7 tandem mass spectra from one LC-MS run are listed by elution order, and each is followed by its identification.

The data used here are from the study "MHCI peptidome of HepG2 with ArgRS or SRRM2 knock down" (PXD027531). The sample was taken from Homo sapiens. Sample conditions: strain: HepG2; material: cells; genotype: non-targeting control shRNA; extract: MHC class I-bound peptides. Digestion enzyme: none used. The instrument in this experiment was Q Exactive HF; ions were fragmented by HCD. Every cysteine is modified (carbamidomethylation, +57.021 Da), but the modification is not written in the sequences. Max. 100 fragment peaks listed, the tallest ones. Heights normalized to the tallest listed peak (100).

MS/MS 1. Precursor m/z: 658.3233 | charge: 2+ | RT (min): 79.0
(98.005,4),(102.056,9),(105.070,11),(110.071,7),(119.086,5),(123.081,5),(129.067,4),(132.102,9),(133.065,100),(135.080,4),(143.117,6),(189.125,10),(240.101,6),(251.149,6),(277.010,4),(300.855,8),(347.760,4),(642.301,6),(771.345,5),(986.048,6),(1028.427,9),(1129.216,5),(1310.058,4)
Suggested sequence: HLYNNEEQVGL
Match confidence: confident, 99%
Other contenders: none found
Molecular formula: C57H86N16O20; Error: +8.8 ppm; Cleavages seen: 6 of 10
Annotated peaks:
* 102.056 = immonium E
* 110.071 = immonium H
* 132.102 = y1
* 189.125 = y2
* 251.149 = b2
* 642.301 = b5
* 771.345 = b6
* 1028.427 = b8

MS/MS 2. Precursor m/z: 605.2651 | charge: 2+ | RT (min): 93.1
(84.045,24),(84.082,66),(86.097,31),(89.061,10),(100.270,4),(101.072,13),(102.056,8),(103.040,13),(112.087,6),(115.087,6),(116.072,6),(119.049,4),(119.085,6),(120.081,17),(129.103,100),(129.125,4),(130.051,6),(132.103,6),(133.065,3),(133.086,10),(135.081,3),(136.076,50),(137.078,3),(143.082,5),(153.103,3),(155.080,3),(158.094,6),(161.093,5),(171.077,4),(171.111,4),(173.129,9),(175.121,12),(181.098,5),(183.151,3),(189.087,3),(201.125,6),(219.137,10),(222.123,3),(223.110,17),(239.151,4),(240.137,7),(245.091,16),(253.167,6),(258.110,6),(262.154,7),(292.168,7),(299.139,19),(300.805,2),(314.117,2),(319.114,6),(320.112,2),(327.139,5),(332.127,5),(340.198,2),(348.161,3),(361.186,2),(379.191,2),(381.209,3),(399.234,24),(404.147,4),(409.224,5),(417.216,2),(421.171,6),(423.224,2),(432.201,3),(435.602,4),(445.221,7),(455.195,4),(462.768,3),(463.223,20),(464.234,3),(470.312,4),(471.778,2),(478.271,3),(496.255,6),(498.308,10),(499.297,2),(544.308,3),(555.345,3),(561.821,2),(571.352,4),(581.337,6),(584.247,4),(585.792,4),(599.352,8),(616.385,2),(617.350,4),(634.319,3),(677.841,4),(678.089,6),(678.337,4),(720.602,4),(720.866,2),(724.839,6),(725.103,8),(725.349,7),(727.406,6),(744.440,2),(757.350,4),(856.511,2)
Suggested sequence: YYQEYPM[Oxidation]SI
Match confidence: confident, 98%
Other contenders: none found
Molecular formula: C56H76N10O18S; Error: +8.0 ppm; Cleavages seen: 6 of 8
Annotated peaks:
* 84.045 = immonium E-H2O
* 86.097 = immonium L/I
* 101.072 = immonium Q
* 102.056 = immonium E
* 132.103 = y1
* 136.076 = immonium Y
* 137.078 = immonium Y 13C
* 201.125 = y2-H2O
* 219.137 = y2
* 299.139 = a2
* 327.139 = b2
* 348.161 = y3-H2O
* 445.221 = y4-H2O
* 455.195 = b3
* 463.223 = y4
* 584.247 = b4

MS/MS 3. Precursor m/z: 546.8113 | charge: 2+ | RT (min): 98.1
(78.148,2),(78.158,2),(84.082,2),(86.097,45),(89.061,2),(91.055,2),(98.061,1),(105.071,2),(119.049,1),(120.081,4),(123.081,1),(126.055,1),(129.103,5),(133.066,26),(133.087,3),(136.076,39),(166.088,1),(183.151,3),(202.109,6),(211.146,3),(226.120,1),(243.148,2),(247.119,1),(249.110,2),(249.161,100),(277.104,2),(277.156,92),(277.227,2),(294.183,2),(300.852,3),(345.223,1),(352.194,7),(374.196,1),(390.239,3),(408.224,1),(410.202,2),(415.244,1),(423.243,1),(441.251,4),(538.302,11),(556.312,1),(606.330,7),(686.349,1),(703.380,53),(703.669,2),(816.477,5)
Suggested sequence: IYIPPTNKF
Match confidence: confident, 99%
Other contenders: none found
Molecular formula: C54H81N11O13; Error: +6.0 ppm; Cleavages seen: 6 of 8
Annotated peaks:
* 84.082 = immonium K-NH3
* 86.097 = immonium L/I
* 120.081 = immonium F
* 136.076 = immonium Y
* 166.088 = y1
* 183.151 = int IP-CO
* 211.146 = int IP
* 243.148 = int NK
* 249.161 = a2
* 277.156 = b2
* 294.183 = y2
* 352.194 = y6^2
* 390.239 = b3
* 408.224 = y3
* 441.251 = int PTNK
* 538.302 = p-NH3^2
* 606.330 = y5
* 686.349 = y6-NH3
* 703.380 = y6
* 816.477 = y7

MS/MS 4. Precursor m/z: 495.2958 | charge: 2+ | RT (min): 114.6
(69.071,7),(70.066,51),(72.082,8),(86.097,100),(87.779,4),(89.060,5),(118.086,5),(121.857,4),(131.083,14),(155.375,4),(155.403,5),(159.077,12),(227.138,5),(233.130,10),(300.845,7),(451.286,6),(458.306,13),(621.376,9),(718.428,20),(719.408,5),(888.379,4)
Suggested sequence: SAIPYALRV
Match confidence: confident, 99%
Other contenders: none found
Molecular formula: C46H76N12O12; Error: +6.5 ppm; Cleavages seen: 5 of 8
Annotated peaks:
* 70.066 = immonium P
* 72.082 = immonium V
* 86.097 = immonium L/I
* 118.086 = y1
* 131.083 = a2
* 159.077 = b2
* 458.306 = y4
* 621.376 = y5
* 718.428 = y6

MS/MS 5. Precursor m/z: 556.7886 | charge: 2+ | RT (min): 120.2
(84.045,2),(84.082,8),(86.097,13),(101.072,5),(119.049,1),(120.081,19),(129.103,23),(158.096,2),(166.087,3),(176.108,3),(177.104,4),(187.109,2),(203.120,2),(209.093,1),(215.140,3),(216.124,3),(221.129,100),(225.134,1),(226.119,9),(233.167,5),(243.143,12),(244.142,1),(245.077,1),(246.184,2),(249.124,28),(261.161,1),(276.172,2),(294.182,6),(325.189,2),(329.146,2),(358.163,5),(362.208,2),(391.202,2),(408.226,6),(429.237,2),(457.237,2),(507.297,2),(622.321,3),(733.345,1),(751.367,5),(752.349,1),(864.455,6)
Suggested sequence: TFIEDVNKF
Match confidence: confident, 99%
Other contenders: none found
Molecular formula: C52H77N11O16; Error: +6.9 ppm; Cleavages seen: 7 of 8
Annotated peaks:
* 84.045 = immonium E-H2O
* 84.082 = immonium K-NH3
* 86.097 = immonium L/I
* 120.081 = immonium F
* 166.087 = y1
* 221.129 = a2
* 233.167 = int FI-CO
* 245.077 = int ED
* 249.124 = b2
* 261.161 = int FI
* 276.172 = y2-H2O
* 294.182 = y2
* 329.146 = int DVN
* 358.163 = int IED
* 362.208 = b3
* 391.202 = y3-NH3
* 408.226 = y3
* 507.297 = y4
* 622.321 = y5
* 751.367 = y6
* 864.455 = y7

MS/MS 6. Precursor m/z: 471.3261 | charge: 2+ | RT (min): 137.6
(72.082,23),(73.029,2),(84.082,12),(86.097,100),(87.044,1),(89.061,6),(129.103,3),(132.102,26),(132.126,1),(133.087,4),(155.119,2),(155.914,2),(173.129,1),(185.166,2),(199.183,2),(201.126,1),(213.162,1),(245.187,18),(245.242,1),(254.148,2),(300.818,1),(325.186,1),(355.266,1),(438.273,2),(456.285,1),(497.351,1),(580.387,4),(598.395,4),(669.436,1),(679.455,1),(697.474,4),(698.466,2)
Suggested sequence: KLLAATVLL
Match confidence: confident, 99%
Other contenders: none found
Molecular formula: C45H84N10O11; Error: +5.9 ppm; Cleavages seen: 5 of 8
Annotated peaks:
* 72.082 = immonium V
* 84.082 = immonium K-NH3
* 86.097 = immonium L/I
* 132.102 = y1
* 173.129 = int TV-CO
* 185.166 = int VL-CO
* 201.126 = int TV
* 213.162 = int VL
* 245.187 = y2
* 355.266 = b3
* 497.351 = b5
* 580.387 = b6-H2O
* 598.395 = b6
* 679.455 = b7-H2O
* 697.474 = b7

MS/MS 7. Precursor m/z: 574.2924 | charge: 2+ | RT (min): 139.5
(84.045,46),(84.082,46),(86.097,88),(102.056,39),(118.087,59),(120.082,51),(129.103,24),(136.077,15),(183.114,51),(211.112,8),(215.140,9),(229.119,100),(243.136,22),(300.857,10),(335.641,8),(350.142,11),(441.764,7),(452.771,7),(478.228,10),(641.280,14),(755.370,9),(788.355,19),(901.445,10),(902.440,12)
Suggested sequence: KYADYFLEV
Match confidence: confident, 99%
Other contenders: none found
Molecular formula: C56H78N10O16; Error: +9.2 ppm; Cleavages seen: 5 of 8
Annotated peaks:
* 84.045 = immonium E-H2O
* 84.082 = immonium K-NH3
* 86.097 = immonium L/I
* 102.056 = immonium E
* 118.087 = y1
* 120.082 = immonium F
* 136.077 = immonium Y
* 229.119 = y2-H2O
* 478.228 = b4
* 641.280 = b5
* 788.355 = b6
* 901.445 = b7